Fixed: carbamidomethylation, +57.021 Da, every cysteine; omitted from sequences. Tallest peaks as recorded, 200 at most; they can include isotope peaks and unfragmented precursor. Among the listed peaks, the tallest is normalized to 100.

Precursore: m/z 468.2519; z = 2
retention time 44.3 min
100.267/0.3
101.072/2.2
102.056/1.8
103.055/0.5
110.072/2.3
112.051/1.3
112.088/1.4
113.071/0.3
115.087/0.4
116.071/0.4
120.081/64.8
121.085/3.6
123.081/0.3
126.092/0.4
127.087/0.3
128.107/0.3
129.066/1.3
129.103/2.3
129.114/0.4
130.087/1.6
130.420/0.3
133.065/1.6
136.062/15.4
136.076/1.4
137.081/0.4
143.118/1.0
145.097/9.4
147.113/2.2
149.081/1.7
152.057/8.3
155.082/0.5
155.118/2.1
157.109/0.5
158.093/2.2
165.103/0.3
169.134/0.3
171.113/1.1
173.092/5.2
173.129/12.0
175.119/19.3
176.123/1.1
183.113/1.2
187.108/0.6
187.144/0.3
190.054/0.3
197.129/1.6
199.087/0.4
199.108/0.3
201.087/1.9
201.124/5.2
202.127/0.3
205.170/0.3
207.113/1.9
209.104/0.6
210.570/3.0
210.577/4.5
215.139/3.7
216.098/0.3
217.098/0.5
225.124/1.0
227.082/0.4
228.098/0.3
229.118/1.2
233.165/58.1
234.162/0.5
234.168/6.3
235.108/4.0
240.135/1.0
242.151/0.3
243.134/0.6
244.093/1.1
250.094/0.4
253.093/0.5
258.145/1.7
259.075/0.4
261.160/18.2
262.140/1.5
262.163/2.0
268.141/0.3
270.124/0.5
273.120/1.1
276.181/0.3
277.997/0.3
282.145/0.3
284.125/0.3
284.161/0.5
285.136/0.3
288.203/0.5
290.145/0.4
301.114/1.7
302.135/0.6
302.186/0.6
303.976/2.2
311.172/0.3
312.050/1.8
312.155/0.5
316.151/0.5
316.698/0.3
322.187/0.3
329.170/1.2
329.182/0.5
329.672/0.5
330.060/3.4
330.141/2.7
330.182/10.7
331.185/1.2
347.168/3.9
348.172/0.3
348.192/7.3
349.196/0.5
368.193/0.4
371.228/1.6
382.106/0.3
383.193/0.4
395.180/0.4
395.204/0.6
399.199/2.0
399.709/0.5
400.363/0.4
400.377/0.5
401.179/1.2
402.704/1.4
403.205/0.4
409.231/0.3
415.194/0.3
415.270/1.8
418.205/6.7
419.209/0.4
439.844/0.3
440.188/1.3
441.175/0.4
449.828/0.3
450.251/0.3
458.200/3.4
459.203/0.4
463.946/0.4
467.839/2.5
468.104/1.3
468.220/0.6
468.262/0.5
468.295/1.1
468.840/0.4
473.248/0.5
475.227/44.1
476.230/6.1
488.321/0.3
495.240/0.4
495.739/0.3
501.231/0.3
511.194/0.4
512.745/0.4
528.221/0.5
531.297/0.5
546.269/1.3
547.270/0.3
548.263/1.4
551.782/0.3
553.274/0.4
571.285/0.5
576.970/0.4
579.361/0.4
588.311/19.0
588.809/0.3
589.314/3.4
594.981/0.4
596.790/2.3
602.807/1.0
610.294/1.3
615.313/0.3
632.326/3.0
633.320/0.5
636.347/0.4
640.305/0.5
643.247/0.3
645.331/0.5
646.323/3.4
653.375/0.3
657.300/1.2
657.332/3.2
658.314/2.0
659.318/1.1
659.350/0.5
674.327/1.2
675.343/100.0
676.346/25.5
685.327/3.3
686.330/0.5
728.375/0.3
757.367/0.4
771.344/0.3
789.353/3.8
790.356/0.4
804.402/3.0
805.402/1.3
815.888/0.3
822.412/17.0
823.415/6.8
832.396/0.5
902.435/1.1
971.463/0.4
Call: LFSLGAGDR (0.99)
Chemical formula: C41H66N12O13
Precursor error: +2.2 ppm
Matched intensity: 76%
Bonds covered: 8 of 8
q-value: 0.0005
Source protein: Myotubularin-related protein 13 (Sbf2, E9PXF8)
Species: Mus musculus
Residues whose order the peaks leave open: none
Identified fragments:
101.072: int GA-CO
112.088: imm(R-NH3)
120.081: imm(F)
121.085: imm(F) M+1
129.066: int GA
129.114: imm(R)
143.118: int LG-CO
157.109: y1-H2O
158.093: y1-NH3
171.113: int LG
173.129: int SL-CO
175.119: y1
176.123: y1 M+1
183.113: int SL-H2O
201.124: int SL
202.127: int SL M+1
207.113: int FS-CO
217.098: int FS-H2O
233.165: a2
234.168: a2 M+1
235.108: int FS
240.135: int SLG-H2O
242.151: int LGA
244.093: int AGD
258.145: int SLG
261.160: b2
262.163: b2 M+1
273.120: y2-NH3
290.145: y2
301.114: int GAGD
329.170: y7-H2O^2+
329.182: int SLGA
329.672: y7-H2O^2+ M+1
330.141: y3-NH3
330.182: b3-H2O
331.185: b3-H2O M+1
347.168: y3
348.172: y3 M+1
348.192: b3
349.196: b3 M+1
401.179: y4-NH3
402.704: y8-H2O^2+
403.205: y8-H2O^2+ M+1
418.205: y4
419.209: y4 M+1
458.200: y5-NH3
459.203: y5-NH3 M+1
475.227: y5
476.230: y5 M+1
571.285: y6-NH3
588.311: y6
589.314: y6 M+1
657.332: y7-H2O
658.314: y7-NH3
659.318: y7-NH3 M+1
675.343: y7
676.346: y7 M+1
804.402: y8-H2O
805.402: y8-H2O M+1
822.412: y8
823.415: y8 M+1
Likely interfering peptide: TAELSLDQFHDK (3+, m/z 468.57): y1 147.113, b2 173.092, y2 262.140, b3 302.135, y3 399.199, y4 546.269, y5 674.327, y6 789.353, y7 902.435

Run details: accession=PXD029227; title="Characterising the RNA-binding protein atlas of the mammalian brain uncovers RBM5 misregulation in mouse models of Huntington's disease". The sample was prepared from Mus musculus. Sample details: material: brain hemisphere dissociated cells; genotype: wild type (R6/2 littermate); treatment: UV cross-linked (254 nm); extract: oligo(dT) pull-down of RNA-bound peptides; method: Q Exactive HF, C18 nanoLC, DDA. Cleaved with trypsin. Fragmentation method: HCD.